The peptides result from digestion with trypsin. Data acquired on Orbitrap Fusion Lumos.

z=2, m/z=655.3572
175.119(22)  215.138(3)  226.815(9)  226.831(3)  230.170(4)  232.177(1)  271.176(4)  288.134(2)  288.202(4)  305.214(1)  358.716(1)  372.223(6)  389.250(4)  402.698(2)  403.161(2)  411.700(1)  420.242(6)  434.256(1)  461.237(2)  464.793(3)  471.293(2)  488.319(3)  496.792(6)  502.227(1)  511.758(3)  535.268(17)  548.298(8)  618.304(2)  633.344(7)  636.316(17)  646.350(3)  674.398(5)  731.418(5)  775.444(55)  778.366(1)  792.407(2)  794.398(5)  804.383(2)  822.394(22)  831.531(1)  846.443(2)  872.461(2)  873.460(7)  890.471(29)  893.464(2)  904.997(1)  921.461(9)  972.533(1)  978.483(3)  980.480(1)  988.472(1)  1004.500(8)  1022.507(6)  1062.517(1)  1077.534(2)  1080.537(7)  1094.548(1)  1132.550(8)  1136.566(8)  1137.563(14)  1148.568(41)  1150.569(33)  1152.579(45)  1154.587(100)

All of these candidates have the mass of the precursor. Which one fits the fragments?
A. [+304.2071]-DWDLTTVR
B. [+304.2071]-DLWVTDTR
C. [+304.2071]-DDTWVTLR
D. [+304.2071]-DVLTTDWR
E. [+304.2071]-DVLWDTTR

Option: C; peptide: [+304.2071]-DDTWVTLR. b and y ions that find a matching peak: 3 for A, 3 for B, 13 for C, 3 for D and 3 for E.

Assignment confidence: 99%
Interpreted peaks: 175.119 = y_1; 288.202 = y_2; 389.250 = y_3; 488.319 = y_4; 674.398 = y_5; 775.444 = y_6; 890.471 = y_7; 420.242 = b_1; 535.268 = b_2; 636.316 = b_3; 822.394 = b_4; 921.461 = b_5; 1022.507 = b_6; 271.176 = y_2-NH3; 372.223 = y_3-NH3; 471.293 = y_4-NH3; 872.461 = y_7-H2O; 618.304 = b_3-H2O; 804.383 = b_4-H2O; 1004.500 = b_6-H2O; 794.398 = a_4; 893.464 = a_5; 646.350 = prec-H2O^2; 215.138 = internal TL; 288.134 = internal TW; 403.161 = internal DTW; 502.227 = internal DTWV; 305.214 = whole tag